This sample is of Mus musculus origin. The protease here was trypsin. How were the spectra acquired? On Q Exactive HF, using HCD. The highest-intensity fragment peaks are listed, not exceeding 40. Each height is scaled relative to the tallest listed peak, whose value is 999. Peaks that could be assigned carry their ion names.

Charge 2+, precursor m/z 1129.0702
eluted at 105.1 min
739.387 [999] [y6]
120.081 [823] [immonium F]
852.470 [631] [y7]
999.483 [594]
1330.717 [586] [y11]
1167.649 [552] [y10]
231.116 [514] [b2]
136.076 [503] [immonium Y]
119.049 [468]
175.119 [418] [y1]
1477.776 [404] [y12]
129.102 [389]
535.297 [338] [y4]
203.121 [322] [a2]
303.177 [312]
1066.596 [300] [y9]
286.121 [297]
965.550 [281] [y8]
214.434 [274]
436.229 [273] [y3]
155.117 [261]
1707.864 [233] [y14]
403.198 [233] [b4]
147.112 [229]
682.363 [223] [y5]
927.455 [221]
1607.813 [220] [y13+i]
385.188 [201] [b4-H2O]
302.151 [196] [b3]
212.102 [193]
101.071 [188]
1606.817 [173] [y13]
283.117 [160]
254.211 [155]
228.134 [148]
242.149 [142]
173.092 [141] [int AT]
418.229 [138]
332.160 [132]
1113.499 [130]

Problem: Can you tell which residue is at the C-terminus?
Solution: R, that is, arginine.

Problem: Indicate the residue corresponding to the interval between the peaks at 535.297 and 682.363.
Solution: The separation is 147.066, consistent with phenylalanine (F) at residue mass 147.068.

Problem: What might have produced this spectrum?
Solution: VMATFTEFYTTLLGFVNFR
Conf.: almost certain

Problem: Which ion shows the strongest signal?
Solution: Ion y6 is the peak at m/z 739.387: the last 6 residues (GFVNFR), charge 1+.